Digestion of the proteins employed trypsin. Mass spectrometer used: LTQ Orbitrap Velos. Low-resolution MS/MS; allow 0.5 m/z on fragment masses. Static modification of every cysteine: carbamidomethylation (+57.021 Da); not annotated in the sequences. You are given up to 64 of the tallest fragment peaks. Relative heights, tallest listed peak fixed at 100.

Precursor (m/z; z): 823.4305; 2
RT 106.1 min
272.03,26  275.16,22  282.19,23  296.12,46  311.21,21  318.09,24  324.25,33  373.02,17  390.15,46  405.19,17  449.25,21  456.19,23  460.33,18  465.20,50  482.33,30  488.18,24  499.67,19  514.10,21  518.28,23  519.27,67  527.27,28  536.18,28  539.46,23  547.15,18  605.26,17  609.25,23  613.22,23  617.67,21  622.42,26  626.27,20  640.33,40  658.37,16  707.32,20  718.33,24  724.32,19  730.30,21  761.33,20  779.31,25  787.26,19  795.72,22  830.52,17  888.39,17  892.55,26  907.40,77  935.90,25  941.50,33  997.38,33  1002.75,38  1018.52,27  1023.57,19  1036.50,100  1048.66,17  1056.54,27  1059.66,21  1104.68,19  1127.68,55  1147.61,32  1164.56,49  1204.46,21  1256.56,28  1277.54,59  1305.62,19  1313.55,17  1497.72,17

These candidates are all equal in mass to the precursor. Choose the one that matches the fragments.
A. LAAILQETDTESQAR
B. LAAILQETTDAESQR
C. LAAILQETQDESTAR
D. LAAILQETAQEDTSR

Answer: B
Totals of matched b and y ions: 7 for A, 12 for B, 6 for C and 6 for D.

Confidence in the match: almost certain, 99%
Peak identities:
y3 390.15
y4 519.27
y8 907.40
y9 1036.50
y10 1164.56
y11 1277.54
b5 482.33
b9 941.50
b10 1056.54
b11 1127.68
b12 1256.56